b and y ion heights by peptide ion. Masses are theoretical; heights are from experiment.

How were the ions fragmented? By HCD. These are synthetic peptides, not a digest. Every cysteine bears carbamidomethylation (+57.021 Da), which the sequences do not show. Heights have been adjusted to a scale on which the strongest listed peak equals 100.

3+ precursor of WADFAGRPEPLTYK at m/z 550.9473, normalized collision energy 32
147.11 33 y1
258.12 12 b2
310.18 39 y2
311.18 6 y5++
373.15 5 b3
411.22 16 y3
524.31 2 y4
530.79 16 y9++
566.31 24 y10++
621.36 16 y5
639.85 53 y11++
697.36 84 y12++
732.88 100 y13++
752.86 2 b13++
847.46 9 y7
1060.58 4 y9
1131.62 3 y10

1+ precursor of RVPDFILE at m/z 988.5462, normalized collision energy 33
256.18 15 b2
468.26 100 b4
615.32 6 b5
728.41 4 b6
733.38 6 y6
841.49 18 b7

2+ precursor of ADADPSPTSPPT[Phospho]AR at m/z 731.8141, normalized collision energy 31
175.12 25 y1
187.07 76 b2
246.16 47 y2
258.11 47 b3
373.14 80 b4
453.71 86 y8++
545.75 37 y10++
557.22 41 b6
603.26 18 y11++
621.28 100 y5
708.31 27 y6
755.32 11 b8
842.35 35 b9
906.41 99 y8
1090.49 81 y10

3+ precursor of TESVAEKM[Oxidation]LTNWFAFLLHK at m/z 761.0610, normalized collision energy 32
147.11 19 y1
231.10 100 b2
284.17 46 y2
318.13 32 b3
397.26 23 y3
417.20 3 b4
438.26 5 y7++
488.24 3 b5
510.34 24 y4
531.30 13 y8++
553.77 3 b10++
610.79 11 b11++
657.41 44 y5
703.83 18 b12++
728.45 90 y6
745.37 10 b7
832.95 19 y13++
875.51 70 y7
897.47 10 y14++
932.99 33 y15++
982.53 10 y16++
1005.49 12 b9
1026.04 40 y17++
1061.59 26 y8
1106.54 5 b10
1175.64 23 y9
1220.58 16 b11
1276.68 13 y10

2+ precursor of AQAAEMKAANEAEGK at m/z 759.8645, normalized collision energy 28
147.11 18 y1
200.10 78 b2
204.13 84 y2
271.14 65 b3
333.18 31 y3
342.18 26 b4
404.21 31 y4
471.22 31 b5
533.26 10 y5
558.26 9 b11++
589.28 5 y11++
602.26 19 b6
624.80 37 y12++
647.30 29 y6
658.30 7 b13++
660.32 100 y13++
718.34 38 y7
724.35 15 y14++
730.36 21 b7
789.37 89 y8
801.39 24 b8
872.43 22 b9
917.47 64 y9
986.47 8 b10
1048.51 61 y10
1115.52 13 b11
1177.55 56 y11
1186.55 10 b12
1248.59 40 y12
1315.59 41 b13
1319.63 62 y13
1372.62 9 b14